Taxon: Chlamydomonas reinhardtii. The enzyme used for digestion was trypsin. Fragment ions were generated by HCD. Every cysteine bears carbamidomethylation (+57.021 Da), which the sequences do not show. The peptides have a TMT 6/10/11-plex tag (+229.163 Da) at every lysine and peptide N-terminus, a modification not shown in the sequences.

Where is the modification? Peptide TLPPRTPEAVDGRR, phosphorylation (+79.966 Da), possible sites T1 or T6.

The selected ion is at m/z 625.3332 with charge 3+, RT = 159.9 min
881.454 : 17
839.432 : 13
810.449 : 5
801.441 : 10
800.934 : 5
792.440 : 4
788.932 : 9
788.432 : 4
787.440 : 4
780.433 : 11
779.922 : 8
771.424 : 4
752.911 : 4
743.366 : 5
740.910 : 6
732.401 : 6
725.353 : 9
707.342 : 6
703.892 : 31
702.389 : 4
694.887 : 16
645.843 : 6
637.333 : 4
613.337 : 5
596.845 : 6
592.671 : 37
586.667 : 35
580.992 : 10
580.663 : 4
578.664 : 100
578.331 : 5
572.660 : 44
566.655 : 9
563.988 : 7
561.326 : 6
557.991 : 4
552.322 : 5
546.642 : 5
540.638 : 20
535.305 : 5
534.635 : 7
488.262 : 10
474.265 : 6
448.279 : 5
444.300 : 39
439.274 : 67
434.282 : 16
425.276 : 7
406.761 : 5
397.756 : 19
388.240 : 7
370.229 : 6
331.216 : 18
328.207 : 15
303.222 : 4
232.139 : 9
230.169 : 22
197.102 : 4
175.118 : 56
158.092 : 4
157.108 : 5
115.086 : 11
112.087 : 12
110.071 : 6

The modification lies on T6, hence TLPPRT(+79.97)PEAVDGRR. Supporting ion data: b5++ at 397.756 and b2+ at 444.300. Fit: T6, not T1.

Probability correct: 0.90
Other candidates: TLPPRT(+79.97)PEAVDRGR, 0.10
Peaks accounted for under the best match: imm(R-NH3) at 112.087; y1-H2O+ at 157.108; y1-NH3+ at 158.092; y1+ at 175.118; tag ion at 230.169; a1+ at 303.222; b1+ at 331.216; y3-H2O+ at 370.229; y3+ at 388.240; b5++ at 397.756; b6-H3PO4++ at 439.274; b2+ at 444.300; b6++ at 488.262; b8-H3PO4++ at 552.322; p-H3PO4+++ at 592.671; b11-H3PO4++ at 694.887; b13-H3PO4++ at 801.441; y8-H2O+ at 881.454